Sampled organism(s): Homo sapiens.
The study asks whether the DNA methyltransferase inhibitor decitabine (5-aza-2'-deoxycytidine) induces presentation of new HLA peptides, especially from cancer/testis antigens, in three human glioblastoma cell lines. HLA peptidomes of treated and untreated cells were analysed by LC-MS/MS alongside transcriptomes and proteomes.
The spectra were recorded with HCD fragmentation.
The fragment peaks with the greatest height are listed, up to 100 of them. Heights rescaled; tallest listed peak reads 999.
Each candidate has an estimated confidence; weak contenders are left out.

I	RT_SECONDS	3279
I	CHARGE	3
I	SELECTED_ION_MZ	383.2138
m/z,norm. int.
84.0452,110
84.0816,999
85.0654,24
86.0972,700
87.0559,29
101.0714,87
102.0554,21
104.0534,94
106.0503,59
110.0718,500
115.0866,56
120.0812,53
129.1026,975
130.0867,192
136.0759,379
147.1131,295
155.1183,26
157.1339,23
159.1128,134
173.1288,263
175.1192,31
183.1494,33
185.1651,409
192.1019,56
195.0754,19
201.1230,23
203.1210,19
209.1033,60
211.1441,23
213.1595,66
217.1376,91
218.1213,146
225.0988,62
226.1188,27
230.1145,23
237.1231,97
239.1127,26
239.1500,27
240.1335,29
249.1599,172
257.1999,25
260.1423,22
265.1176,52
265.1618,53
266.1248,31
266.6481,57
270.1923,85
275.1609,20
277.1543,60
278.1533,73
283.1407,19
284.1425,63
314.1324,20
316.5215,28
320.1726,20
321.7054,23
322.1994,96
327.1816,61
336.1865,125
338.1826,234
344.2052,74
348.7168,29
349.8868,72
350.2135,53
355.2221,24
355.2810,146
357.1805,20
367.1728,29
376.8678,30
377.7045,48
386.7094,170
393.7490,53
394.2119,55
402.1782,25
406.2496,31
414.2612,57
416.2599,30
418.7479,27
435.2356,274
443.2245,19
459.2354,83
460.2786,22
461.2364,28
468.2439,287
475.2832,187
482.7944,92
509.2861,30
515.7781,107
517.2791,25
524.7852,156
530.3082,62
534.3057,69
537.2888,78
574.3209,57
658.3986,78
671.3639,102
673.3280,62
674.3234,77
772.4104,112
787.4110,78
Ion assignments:
ion	m/z
imm K-NH3	84.0816
y1-H2O+	129.1026
imm L/I	86.0972
imm H	110.0718
a2+	185.1651
imm Y	136.0759
y1+	147.1131
y7++	468.2439
y1-NH3+	130.0867
y6++	386.7094
y8++	524.7852
y5++	336.1865
y6+	772.4104
imm Q-NH3	84.0452
y8-H2O++	515.7781
y5+	671.3639
imm M	104.0534
imm Q	101.0714
y7-H2O++	459.2354
y2+	278.1533
y4+	534.3057
b2+	213.1595
prec++	574.3209
y6-H2O++	377.7045
y3+	406.2496
internal THQ	367.1728
internal YTH	402.1782
y4-NH3+	517.2791
y2-H2O+	260.1423
Possible identities:
1. VLYTHQKMK | fairly confident, 90%
Calculated monoisotopic mass: 1146.6219 Da
Bonds covered: 8 of 8
Protein match: 5'-3' DNA helicase ZGRF1 (ZGRF1, Q86YA3)
Location: 8-16
Taxon: Homo sapiens
Order not shown by the fragments: none